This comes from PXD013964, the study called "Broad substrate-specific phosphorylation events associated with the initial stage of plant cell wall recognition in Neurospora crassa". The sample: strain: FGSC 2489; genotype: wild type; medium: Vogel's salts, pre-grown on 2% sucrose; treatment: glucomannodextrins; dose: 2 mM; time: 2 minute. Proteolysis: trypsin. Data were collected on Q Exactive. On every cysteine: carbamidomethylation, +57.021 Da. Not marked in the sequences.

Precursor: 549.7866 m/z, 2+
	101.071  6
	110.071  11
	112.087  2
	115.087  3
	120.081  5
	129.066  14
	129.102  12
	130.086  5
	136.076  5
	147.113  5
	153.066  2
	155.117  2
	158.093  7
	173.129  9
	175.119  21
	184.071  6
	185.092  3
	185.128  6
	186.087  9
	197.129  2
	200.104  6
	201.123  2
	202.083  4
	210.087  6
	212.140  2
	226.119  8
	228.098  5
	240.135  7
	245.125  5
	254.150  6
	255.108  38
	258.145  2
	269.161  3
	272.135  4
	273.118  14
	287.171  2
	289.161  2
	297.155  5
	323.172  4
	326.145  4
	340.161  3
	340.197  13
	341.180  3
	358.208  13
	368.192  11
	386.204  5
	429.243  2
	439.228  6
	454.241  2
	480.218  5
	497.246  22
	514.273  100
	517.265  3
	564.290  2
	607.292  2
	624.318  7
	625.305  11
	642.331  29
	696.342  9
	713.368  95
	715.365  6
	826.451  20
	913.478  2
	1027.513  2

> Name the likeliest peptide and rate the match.
AGGSIAQPQNR, very high

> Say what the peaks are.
{"a2": 101.071, "immonium R-NH3": 112.087, "b2": 129.066, "a3": 158.093, "int. SI-CO": 173.129, "y1": 175.119, "int. GGS-H2O": 184.071, "int. IA": 185.128, "b3": 186.087, "int. AQ": 200.104, "int. SI": 201.123, "int. GGS": 202.083, "int. QP": 226.119, "int. GSI-H2O": 240.135, "a4": 245.125, "b4-H2O": 255.108, "int. GSI": 258.145, "y2-NH3": 272.135, "b4": 273.118, "y2": 289.161, "int. AQP": 297.155, "int. PQN": 340.161, "a5": 358.208, "b5-H2O": 368.192, "b5": 386.204, "b6-H2O": 439.228, "y4-NH3": 497.246, "y4": 514.273, "y5-NH3": 625.305, "y5": 642.331, "y6-NH3": 696.342, "y6": 713.368, "y7": 826.451, "y8": 913.478}

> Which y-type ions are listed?
y1, y2, y4, y5, y6, y7 and y8.

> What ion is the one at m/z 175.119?
What appears at m/z 175.119 is y1, namely the last residue (R), charge 1+.